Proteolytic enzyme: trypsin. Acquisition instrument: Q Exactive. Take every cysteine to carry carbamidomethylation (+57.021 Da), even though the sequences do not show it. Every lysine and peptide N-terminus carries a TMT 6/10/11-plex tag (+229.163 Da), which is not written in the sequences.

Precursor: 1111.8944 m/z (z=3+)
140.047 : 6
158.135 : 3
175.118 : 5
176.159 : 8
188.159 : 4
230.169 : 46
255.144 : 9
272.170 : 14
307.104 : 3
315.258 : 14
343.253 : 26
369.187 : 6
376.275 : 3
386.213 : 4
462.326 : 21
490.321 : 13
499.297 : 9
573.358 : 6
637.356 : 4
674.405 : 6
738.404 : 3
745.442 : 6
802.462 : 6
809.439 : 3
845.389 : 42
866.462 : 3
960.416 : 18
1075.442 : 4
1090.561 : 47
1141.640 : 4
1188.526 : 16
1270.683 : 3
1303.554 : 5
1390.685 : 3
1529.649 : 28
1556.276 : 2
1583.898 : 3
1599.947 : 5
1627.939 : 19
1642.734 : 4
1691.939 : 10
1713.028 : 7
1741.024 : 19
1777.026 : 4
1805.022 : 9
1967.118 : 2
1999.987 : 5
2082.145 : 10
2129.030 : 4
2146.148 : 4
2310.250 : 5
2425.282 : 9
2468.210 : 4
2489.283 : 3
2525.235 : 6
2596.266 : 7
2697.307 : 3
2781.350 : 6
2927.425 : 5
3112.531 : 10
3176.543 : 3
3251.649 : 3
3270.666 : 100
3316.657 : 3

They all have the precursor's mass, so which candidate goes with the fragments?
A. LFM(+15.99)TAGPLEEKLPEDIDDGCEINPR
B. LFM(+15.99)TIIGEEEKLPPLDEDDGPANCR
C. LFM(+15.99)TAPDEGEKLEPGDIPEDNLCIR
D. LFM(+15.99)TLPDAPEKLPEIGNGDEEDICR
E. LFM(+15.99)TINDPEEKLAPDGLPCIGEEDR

Answer: A
Matching the b and y ions to the spectrum gives 27 for A, 7 for B, 9 for C, 7 for D and 7 for E.

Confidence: 0.99
Identified fragments:
175.118  y1
230.169  whole tag
255.144  y2-NH3
272.170  y2
315.258  a1
343.253  b1
369.187  y3-NH3
386.213  y3
462.326  a2
490.321  b2
499.297  y4
573.358  b3-CH4SO
637.356  b3
674.405  b4-CH4SO
738.404  b4
745.442  b5-CH4SO
802.462  b6-CH4SO
809.439  b5
845.389  y7
866.462  b6
960.416  y8
1075.442  y9
1090.561  precursor-CH4SO+++
1141.640  b9-CH4SO
1188.526  y10
1270.683  b10-CH4SO
1303.554  y11
1529.649  y13
1627.939  b11-CH4SO
1642.734  y14
1691.939  b11
1741.024  b12-CH4SO
1777.026  a12
1805.022  b12
1967.118  b14-CH4SO
1999.987  y15
2082.145  b15-CH4SO
2129.030  y16
2146.148  b15
2310.250  b17-CH4SO
2425.282  b18-CH4SO
2468.210  y19
2489.283  b18
2525.235  y20
2596.266  y21
2697.307  y22
2927.425  y24-CH4SO